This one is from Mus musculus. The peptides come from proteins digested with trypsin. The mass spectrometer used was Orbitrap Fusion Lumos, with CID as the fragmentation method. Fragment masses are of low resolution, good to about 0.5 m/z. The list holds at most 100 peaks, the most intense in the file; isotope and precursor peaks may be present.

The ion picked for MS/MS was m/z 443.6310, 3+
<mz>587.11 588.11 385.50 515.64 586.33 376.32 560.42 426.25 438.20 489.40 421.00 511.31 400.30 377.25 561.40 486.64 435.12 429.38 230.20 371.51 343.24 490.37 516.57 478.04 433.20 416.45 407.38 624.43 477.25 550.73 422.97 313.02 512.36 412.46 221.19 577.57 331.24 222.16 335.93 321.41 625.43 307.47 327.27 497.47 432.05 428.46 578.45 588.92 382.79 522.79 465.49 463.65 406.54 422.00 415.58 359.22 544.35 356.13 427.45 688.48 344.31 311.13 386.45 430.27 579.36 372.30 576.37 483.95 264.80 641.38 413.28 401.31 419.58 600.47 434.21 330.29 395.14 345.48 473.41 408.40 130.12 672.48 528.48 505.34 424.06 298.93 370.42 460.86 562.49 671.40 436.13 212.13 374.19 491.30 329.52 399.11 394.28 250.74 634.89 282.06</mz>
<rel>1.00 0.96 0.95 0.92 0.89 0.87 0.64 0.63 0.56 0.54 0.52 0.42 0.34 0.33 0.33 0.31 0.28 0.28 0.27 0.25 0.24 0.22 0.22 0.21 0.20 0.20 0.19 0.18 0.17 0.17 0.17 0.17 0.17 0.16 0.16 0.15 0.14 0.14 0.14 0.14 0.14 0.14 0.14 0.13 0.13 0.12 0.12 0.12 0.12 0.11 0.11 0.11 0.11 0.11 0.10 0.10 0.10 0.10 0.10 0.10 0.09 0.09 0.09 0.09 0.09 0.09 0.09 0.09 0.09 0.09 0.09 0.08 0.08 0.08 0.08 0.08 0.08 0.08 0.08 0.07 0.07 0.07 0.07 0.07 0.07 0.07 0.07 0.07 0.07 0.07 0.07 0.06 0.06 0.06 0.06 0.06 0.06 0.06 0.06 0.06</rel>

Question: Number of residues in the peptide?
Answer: Its length is 8 residues.

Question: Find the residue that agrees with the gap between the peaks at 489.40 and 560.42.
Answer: Peak-to-peak difference 71.02; matches alanine (A), residue mass 71.04.

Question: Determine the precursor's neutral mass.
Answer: The calculation (m/z − 1.00728) × 3 returns 1327.871 Da.

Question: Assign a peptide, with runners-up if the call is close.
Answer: [TMT6plex]-RAALQALK[TMT6plex], confident, 98%

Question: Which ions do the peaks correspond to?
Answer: y_1+ (376.32), y_2+ (489.40), y_3+ (560.42), y_4+ (688.48), b_3+ (528.48), b_4+ (641.38), b_4++ (321.41), b_5++ (385.50), b_6++ (421.00), a_2+ (429.38), y_2+ isotope (490.37)

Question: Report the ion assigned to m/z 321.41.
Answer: m/z 321.41 represents b_4++, namely the first 4 residues (RAAL), charge 2+.